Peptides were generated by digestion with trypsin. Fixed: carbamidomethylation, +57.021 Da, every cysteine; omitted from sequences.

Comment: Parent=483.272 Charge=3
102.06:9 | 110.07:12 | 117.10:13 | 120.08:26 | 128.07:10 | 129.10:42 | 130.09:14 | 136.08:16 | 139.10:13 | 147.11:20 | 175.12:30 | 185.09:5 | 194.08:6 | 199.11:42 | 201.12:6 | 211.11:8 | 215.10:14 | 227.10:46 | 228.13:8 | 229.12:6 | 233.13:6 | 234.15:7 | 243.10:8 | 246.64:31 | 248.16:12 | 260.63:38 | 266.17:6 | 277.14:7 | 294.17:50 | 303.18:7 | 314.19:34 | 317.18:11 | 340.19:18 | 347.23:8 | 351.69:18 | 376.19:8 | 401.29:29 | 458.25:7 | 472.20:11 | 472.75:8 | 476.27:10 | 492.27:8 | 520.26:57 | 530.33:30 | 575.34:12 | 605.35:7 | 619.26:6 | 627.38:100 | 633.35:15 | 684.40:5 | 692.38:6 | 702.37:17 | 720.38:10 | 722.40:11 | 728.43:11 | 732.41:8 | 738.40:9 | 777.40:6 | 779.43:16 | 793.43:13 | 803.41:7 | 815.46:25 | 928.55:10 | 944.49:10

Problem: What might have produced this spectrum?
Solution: RHPELSTPELLR (confident, 99%)

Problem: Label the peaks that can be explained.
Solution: 102.06 imm E, 110.07 imm H, 175.12 y1, 199.11 int. TP, 201.12 int. LS, 227.10 int. PE, 260.63 b4²⁺, 266.17 a2, 277.14 b2-NH3, 294.17 b2, 314.19 y5²⁺, 317.18 b5²⁺, 340.19 int. PEL, 351.69 b6-H2O²⁺, 401.29 y3, 492.27 a4, 520.26 b4, 530.33 y4, 605.35 a5, 627.38 y5, 633.35 b5, 692.38 a6, 702.37 b6-H2O, 720.38 b6, 728.43 y6, 803.41 b7-H2O, 815.46 y7, 928.55 y8

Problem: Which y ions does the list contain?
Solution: y1, y3, y4, y5, y6, y7 and y8.